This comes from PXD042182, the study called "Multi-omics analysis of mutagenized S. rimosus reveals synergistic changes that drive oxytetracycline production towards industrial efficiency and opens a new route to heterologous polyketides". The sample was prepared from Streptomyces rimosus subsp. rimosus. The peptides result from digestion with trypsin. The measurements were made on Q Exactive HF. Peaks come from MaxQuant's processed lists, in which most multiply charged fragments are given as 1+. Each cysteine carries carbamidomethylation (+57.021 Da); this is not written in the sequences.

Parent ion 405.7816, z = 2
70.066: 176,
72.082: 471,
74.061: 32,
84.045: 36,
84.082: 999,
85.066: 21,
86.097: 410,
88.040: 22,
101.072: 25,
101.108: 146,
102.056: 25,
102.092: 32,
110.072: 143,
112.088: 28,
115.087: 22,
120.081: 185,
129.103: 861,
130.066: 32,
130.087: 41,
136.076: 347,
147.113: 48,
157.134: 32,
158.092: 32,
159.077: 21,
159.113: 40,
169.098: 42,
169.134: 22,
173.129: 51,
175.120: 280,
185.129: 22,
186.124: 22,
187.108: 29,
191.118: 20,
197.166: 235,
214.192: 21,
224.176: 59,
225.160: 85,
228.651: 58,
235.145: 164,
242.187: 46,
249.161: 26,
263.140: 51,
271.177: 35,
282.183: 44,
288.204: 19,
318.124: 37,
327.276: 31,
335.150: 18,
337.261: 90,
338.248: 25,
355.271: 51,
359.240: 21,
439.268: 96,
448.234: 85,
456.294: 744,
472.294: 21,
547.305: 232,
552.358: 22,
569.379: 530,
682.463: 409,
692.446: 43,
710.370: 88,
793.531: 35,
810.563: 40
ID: KLLPALR
How sure: confident
Modified residues: none | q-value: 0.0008 | Precursor neutral mass: 809.549 Da
Assigned peaks: imm P 70.07; imm K-NH3 84.08; imm L/I 86.10; a(1) 101.11; imm R-NH3 112.09; int(AL-CO) 157.13; y(1)-NH3 158.09; int(PA) 169.10; y(1) 175.12; int(AL) 185.13; a(2) 214.19; b(2)-H2O 224.18; b(2)-NH3 225.16; y(4)++ 228.65; b(2) 242.19; y(2)-NH3 271.18; int(LPA) 282.18; y(2) 288.20; a(3) 327.28; b(3)-H2O 337.26; b(3)-NH3 338.25; b(3) 355.27; y(3) 359.24; y(4)-NH3 439.27; y(4) 456.29; y(5) 569.38; y(6) 682.46; precursor 810.56